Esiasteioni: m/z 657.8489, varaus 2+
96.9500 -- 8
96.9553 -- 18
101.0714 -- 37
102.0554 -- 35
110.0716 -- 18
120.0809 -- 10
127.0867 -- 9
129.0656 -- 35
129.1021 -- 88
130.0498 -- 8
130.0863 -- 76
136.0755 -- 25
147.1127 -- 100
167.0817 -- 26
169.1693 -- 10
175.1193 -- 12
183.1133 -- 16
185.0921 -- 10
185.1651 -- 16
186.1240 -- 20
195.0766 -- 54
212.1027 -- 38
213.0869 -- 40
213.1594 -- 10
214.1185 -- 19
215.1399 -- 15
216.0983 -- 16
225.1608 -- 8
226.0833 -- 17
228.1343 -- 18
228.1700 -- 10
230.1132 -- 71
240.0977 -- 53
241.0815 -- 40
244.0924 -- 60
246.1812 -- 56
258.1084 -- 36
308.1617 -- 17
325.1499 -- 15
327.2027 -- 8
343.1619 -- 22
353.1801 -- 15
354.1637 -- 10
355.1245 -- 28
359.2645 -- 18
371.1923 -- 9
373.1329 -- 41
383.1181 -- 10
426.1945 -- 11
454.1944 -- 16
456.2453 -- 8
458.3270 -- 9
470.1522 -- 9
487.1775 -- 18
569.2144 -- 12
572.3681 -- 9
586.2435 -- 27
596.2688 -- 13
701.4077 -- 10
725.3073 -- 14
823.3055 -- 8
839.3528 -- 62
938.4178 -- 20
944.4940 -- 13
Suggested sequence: QEINEENVIVK
Est. probability: 99%
Modified residues: none
Formula: C56H95N15O21
Error: +0.4 ppm
Intensity explained: 70%
Cleavages seen: 7 of 10
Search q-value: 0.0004
Order not shown by the fragments: Q1-E2, N4-E6
Fragment annotation:
ion	m/z
a1	101.0714
Imm-E	102.0554
y1-H2O	129.1021
y1-NH3	130.0863
y1	147.1127
int(VI-CO)	185.1651
int(NV-CO)	186.1240
int(VI)	213.1594
int(NV)	214.1185
int(NE-CO)	216.0983
int(NE-H2O)	226.0833
int(IN)	228.1343
y2-H2O	228.1700
a2	230.1132
b2-H2O	240.0977
b2-NH3	241.0815
int(NE)	244.0924
y2	246.1812
b2	258.1084
int(ENV-H2O)	325.1499
int(NVI)	327.2027
int(ENV)	343.1619
b3-H2O	353.1801
b3-NH3	354.1637
int(NEE-H2O)	355.1245
y3	359.2645
b3	371.1923
int(NEE)	373.1329
int(ENVI)	456.2453
y4	458.3270
int(NEEN)	487.1775
y5	572.3681
b5-H2O	596.2688
b6-H2O	725.3073
b7-H2O	839.3528
b8-H2O	938.4178
y8	944.4940

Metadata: The peptides result from digestion with trypsin. The peptide ions were fragmented by HCD.